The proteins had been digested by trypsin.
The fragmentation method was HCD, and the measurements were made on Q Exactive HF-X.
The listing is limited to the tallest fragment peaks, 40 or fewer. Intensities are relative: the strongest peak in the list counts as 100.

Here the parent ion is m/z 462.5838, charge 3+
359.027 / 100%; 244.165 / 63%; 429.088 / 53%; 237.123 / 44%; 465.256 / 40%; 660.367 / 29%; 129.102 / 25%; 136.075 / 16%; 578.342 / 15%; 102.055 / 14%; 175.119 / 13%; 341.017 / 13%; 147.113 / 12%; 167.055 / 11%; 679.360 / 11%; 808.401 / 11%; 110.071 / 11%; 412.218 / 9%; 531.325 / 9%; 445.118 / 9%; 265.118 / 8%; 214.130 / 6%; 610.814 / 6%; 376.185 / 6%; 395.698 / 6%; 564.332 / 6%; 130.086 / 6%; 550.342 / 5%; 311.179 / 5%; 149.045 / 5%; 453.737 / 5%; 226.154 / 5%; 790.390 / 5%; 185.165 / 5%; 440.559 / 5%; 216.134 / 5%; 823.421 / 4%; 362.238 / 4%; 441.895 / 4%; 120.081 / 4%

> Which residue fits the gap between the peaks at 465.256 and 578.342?
The gap equals 113.086 and corresponds to leucine or isoleucine (L/I), which has a residue mass of 113.084.

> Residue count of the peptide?
The peptide has 13 residues.

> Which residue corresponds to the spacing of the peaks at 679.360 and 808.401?
A gap of 129.041 fits glutamate (E), residue mass 129.043.

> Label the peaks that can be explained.
y(1): 147.113
y(3): 362.238
y(5): 564.332
y(6): 679.360
y(7): 808.401
b(2): 214.130
b(3): 311.179
b(5): 465.256
b(6): 578.342
y(1)-H2O: 129.102
y(1)-NH3: 130.086
y(7)-H2O: 790.390
y(7)-H2O(2+): 395.698
a(6): 550.342
immonium E: 102.055

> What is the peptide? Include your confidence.
RGPPGLEDTTSKK (high)

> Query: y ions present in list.
y1, y3, y5, y6 and y7.

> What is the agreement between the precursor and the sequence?
The error is -1.1 ppm relative to the theoretical m/z of 462.5843.

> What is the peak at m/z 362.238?
The annotation at m/z 362.238 is y(3), which stands for the last 3 residues (SKK), charge 1+.

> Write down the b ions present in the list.
b2, b3, b5 and b6.